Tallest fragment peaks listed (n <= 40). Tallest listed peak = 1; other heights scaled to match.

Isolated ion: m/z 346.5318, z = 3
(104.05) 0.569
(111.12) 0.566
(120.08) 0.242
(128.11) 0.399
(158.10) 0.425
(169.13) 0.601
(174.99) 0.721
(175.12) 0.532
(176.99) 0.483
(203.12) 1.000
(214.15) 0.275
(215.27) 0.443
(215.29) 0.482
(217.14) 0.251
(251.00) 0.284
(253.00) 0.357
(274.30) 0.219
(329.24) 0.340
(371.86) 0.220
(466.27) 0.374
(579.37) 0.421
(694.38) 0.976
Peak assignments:
175.12 → y1
466.27 → y3
579.37 → y4
694.38 → y5
217.14 → a2
104.05 → immonium M
Interpretation: LMVDLYKR
Confidence: 0.99
Modified residues: none
Elemental formula: C47H80N12O12S
Calculated monoisotopic mass: 1036.5739 Da
Mass error: -0.4 ppm
Explained intensity: 31%
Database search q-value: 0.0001
Measured neutral mass: 1036.574 Da
Stretches of unproven order: L1-V3, Y6-K7

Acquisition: Organism of origin: Mycobacterium tuberculosis. The sample: material: cells; medium: Middlebrook 7H9 with OADC; extract: whole-cell lysate, in-gel trypsin digest. Proteins were subjected to digestion with trypsin. Instrument for these spectra: Q Exactive.